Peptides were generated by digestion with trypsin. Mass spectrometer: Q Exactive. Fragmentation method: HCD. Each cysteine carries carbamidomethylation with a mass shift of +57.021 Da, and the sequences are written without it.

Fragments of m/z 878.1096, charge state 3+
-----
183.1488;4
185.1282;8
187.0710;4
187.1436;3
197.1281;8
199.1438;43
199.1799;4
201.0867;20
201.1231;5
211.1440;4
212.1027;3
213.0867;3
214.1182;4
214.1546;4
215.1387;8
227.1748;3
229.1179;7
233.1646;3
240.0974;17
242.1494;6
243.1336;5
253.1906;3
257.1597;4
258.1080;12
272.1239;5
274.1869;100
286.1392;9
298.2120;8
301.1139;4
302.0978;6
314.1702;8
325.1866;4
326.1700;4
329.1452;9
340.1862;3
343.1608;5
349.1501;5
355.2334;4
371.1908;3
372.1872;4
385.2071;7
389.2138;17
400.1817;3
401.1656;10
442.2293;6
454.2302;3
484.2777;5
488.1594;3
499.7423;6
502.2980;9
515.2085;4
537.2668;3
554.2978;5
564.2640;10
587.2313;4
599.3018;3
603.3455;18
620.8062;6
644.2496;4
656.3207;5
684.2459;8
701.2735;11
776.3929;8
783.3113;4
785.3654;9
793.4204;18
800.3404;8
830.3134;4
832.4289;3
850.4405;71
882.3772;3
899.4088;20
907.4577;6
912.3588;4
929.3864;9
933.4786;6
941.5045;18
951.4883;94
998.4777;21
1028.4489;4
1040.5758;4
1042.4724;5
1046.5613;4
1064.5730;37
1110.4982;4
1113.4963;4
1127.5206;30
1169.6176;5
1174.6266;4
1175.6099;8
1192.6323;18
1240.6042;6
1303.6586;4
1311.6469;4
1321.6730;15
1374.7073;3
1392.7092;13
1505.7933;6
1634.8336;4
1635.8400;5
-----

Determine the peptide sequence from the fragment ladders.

With a charge of 3+, the precursor at m/z 878.1096 amounts to 2631.307 Da as a neutral molecule.

y ions, from the C-terminus, starting at water plus a proton (19.018):
y2 274.1869: +255.1691 = a gap consistent with R + V
y3 389.2138: +115.0269 = D
y4 502.2980: +113.0842 = L/I
y5 603.3455: +101.0475 = T
y6 793.4204: +190.0749 = W(+3.99)
y7 850.4405: +57.0201 = G
y8 951.4883: +101.0478 = T
y9 1064.5730: +113.0847 = L/I
y10 1192.6323: +128.0593 = Q
y11 1321.6730: +129.0407 = E
y12 1392.7092: +71.0362 = A
y13 1505.7933: +113.0841 = L/I
y14 1634.8336: +129.0403 = E
From: last y ion; to: whole peptide (MH+); difference: 997.48 = residues left unassigned

From the N-terminus, the b series, with one proton (1.007) as its origin:
b2 199.1438: +198.1365 = perhaps V + V
b3 298.2120: +99.0682 = V
b4 355.2334: +57.0214 = G
b5 484.2777: +129.0443 = E
b6 599.3018: +115.0241 = D
b7 656.3207: +57.0189 = G
b8 785.3654: +129.0447 = E
b9 899.4088: +114.0434 = N
b10 998.4777: +99.0689 = V
b11 1127.5206: +129.0429 = E
b12 1240.6042: +113.0836 = L/I
b13 1311.6469: +71.0427 = A

Partial sequence: (198.1365 Da)VGEDGENVELAEQLTGW[Trp->Kynurenin]TLD(255.1691 Da). I and L are not distinguished.

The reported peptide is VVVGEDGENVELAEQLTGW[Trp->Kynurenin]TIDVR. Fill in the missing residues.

198.1365 = VV (calculated 198.137)
255.1691 = VR (calculated 255.170)
The whole peptide comes to 2631.303 Da, against 2631.307 measured.

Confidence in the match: 90%
Peak assignments:
274.1869  y(2)
389.2138  y(3)
502.2980  y(4)
603.3455  y(5)
793.4204  y(6)
850.4405  y(7)
951.4883  y(8)
1064.5730  y(9)
1192.6323  y(10)
1321.6730  y(11)
1392.7092  y(12)
1505.7933  y(13)
1634.8336  y(14)
199.1438  b(2)
298.2120  b(3)
355.2334  b(4)
484.2777  b(5)
599.3018  b(6)
656.3207  b(7)
785.3654  b(8)
899.4088  b(9)
998.4777  b(10)
1127.5206  b(11)
1240.6042  b(12)
1311.6469  b(13)
257.1597  y(2)-NH3
372.1872  y(3)-NH3
776.3929  y(6)-NH3
832.4289  y(7)-H2O
933.4786  y(8)-H2O
1046.5613  y(9)-H2O
1174.6266  y(10)-H2O
1175.6099  y(10)-NH3
1303.6586  y(11)-H2O
1374.7073  y(12)-H2O
882.3772  b(9)-NH3
1110.4982  b(11)-NH3
185.1282  internal LA
187.0710  internal GE
187.1436  internal LT-CO
197.1281  internal LT-H2O
201.0867  internal AE
201.1231  internal VE-CO
214.1182  internal NV
214.1546  internal QL-CO
215.1387  internal LT
229.1179  internal VE
240.0974  internal EQ-H2O
242.1494  internal QL
243.1336  internal EL
258.1080  internal EQ
286.1392  internal VGE
301.1139  internal GEN
302.0978  internal GED
314.1702  internal ELA
329.1452  internal AEQ
343.1608  internal ENV
349.1501  internal TGW[Trp->Kynurenin]
371.1908  internal EQL
385.2071  internal VVGE
400.1817  internal GENV
401.1656  internal VGED
442.2293  internal LAEQ
1635.8400  y(14) M+1